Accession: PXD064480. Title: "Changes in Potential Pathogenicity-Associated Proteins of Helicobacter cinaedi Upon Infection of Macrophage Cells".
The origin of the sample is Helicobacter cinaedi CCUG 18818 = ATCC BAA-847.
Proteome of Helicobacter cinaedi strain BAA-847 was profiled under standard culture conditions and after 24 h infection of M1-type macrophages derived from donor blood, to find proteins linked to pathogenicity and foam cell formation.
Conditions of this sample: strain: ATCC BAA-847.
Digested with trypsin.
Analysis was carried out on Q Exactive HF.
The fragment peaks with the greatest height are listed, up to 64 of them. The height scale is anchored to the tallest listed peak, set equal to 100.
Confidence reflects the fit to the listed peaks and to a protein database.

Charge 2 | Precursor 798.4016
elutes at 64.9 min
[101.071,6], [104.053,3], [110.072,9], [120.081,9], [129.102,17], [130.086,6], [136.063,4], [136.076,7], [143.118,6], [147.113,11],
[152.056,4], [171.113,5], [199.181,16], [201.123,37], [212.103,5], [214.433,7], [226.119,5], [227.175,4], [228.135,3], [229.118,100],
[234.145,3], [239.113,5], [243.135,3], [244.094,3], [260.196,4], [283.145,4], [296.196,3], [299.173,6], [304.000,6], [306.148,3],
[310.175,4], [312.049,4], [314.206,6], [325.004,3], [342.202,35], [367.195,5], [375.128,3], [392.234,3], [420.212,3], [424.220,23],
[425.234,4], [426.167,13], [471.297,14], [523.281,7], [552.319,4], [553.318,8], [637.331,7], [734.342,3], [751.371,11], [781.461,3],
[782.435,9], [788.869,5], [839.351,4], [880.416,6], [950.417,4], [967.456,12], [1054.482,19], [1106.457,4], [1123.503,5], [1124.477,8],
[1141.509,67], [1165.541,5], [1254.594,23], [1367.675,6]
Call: VEIISSSENNVGGYK (confidence 99%)
Formula: C68H110N18O26 | Bond coverage: 13 of 14 | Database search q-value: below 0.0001 | Protein's organism: Helicobacter cinaedi | Observed mass: 1594.789 Da | Residues the ladder does not order: V1-E2
Fragment matches: 147.113 is y1+, 310.175 is y2+, 367.195 is y3+, 424.220 is y4+, 523.281 is y5+, 637.331 is y6+, 751.371 is y7+, 880.416 is y8+, 967.456 is y9+, 1054.482 is y10+, 1141.509 is y11+, 1254.594 is y12+, 1367.675 is y13+, 229.118 is b2+, 342.202 is b3+, 129.102 is y1-H2O+, 130.086 is y1-NH3+, 734.342 is y7-NH3+, 950.417 is y9-NH3+, 1123.503 is y11-H2O+, 1124.477 is y11-NH3+, 201.123 is a2+, 314.206 is a3+, 199.181 is int(II-CO), 227.175 is int(II), 243.135 is int(EI), 244.094 is int(EN), 136.076 is immonium Y